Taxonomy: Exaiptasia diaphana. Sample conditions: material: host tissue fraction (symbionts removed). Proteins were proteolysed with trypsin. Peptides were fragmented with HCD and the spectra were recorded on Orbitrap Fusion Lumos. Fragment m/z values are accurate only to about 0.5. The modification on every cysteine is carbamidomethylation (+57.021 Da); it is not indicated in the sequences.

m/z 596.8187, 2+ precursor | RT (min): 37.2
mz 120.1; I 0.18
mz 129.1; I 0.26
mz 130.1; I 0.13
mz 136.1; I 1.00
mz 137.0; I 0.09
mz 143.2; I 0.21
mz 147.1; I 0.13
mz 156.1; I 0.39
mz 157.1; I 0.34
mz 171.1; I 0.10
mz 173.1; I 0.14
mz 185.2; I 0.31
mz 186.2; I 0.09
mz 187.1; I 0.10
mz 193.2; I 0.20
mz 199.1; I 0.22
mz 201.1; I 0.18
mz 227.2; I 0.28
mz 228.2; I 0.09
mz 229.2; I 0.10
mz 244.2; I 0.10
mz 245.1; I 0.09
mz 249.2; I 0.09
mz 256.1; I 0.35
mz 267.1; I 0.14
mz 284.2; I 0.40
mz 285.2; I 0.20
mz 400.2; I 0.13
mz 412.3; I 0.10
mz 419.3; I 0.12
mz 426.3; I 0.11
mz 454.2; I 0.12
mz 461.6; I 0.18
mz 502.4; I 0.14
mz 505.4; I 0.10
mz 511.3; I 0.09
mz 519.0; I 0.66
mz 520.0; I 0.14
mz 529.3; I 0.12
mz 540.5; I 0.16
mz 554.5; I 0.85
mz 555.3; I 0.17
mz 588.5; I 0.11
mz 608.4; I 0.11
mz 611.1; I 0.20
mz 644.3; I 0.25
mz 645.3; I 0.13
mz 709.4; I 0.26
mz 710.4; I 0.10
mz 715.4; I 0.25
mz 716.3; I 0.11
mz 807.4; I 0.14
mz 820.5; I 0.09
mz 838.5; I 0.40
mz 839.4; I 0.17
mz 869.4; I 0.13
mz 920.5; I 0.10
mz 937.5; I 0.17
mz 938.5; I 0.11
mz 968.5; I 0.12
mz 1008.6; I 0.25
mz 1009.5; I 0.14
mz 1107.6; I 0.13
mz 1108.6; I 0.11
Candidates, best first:
* ALAVETFTANR (secure)
Modified residues: none
Molecular formula: C52H85N15O17
Calculated mass: 1191.6248 Da
Precursor error: -1.6 ppm
Share of listed intensity explained: 22%
Bond coverage: 5 of 10
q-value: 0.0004
Source protein: Leukotriene A(4) hydrolase (A0A913X2L6)
Position in protein: 590-600
Organism: Exaiptasia diaphana
Order not fixed by the main ion series: A1-L2, F7-R11
Interpreted peaks: 120.1 = imm F, 185.2 = b2+, 256.1 = b3+, 608.4 = y5+, 709.4 = y6+, 710.4 = y6+ isotope, 820.5 = y7-H2O+, 838.5 = y7+, 839.4 = y7+ isotope, 920.5 = y8-NH3+, 937.5 = y8+, 938.5 = y8+ isotope, 1008.6 = y9+, 1009.5 = y9+ isotope